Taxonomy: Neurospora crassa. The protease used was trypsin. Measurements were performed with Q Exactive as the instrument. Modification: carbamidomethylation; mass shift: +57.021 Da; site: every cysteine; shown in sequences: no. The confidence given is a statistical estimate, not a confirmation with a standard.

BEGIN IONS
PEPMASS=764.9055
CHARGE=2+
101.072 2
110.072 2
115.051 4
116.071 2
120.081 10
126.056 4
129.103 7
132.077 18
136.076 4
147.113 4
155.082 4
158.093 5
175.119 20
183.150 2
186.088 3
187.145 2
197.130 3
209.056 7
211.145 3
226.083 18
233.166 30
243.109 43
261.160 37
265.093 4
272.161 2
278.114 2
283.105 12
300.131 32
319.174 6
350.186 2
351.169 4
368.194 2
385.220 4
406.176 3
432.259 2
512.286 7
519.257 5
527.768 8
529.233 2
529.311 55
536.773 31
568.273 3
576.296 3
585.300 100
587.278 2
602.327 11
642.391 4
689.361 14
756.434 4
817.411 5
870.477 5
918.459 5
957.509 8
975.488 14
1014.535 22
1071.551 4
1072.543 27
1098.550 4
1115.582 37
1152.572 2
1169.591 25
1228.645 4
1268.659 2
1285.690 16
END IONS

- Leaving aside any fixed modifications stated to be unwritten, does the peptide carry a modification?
  No reportable modification.

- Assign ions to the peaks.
  175.119 = y1 | 602.327 = y5 | 689.361 = y6 | 817.411 = y7 | 918.459 = y8 | 975.488 = y9 | 1072.543 = y10 | 536.773 = y10(2+) | 1169.591 = y11 | 585.300 = y11(2+) | 1268.659 = y12 | 261.160 = b2 | 158.093 = y1-17 | 527.768 = y10-18(2+) | 1152.572 = y11-17 | 576.296 = y11-18(2+) | 233.166 = a2 | 155.082 = internal PG | 197.130 = internal VP | 568.273 = internal PPGTQS | 101.072 = immonium Q | 120.081 = immonium F

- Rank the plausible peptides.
  IFVPPGTQSPTQTR - secure, 99%
Apparently also in the isolation window: NQGITGSNNIPLGSR, 2+, precursor 764.40. Ions: 243.109 = b2 | 300.131 = b3 | 319.174 = y3 | 432.259 = y4 | 529.311 = y5 | 642.391 = y6 | 756.434 = y7 | 870.477 = y8 | 957.509 = y9 | 1014.535 = y10 | 1115.582 = y11 | 1285.690 = y13